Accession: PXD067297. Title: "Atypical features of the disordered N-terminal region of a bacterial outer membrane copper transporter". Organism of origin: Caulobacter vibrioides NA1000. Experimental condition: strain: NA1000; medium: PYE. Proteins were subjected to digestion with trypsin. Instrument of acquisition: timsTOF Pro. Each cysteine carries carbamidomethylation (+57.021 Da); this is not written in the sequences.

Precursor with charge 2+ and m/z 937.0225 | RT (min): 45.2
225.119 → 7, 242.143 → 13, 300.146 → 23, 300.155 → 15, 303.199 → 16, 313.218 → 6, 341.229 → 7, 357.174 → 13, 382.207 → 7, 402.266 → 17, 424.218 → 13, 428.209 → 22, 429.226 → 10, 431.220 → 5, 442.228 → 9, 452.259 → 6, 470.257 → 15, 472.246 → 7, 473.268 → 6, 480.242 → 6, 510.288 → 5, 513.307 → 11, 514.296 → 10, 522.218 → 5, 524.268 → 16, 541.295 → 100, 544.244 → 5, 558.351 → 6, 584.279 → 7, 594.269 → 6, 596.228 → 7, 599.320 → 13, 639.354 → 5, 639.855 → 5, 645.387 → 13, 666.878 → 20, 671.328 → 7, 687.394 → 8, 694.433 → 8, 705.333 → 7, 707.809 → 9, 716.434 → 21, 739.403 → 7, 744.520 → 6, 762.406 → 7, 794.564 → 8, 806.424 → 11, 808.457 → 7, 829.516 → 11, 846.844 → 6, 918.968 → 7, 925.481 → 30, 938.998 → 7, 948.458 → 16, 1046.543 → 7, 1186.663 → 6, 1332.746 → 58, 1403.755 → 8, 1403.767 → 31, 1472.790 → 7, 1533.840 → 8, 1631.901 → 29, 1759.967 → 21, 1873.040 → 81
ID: IQVEAPTGTFIASGVVVGK
Match confidence: 99%
PTMs: none
Chemical formula: C85H141N21O26
Precursor error: -2.8 ppm
Explained intensity: 59%
Organism: Staphylococcus aureus
Termini: one end was not made by the enzyme
Identified fragments: 225.119 [b2-NH3], 300.155 [internal VEA], 303.199 [y3], 313.218 [a3], 357.174 [internal QVE], 402.266 [y4], 428.209 [internal QVEA], 452.259 [b4-H2O], 470.257 [b4], 524.268 [b5-NH3], 541.295 [b5], 558.351 [y6], 645.387 [y7], 666.878 [y14²⁺], 716.434 [y8], 739.403 [b7], 829.516 [y9], 1332.746 [y14], 1403.767 [y15], 1631.901 [y17], 1759.967 [y18], 1873.040 [precursor]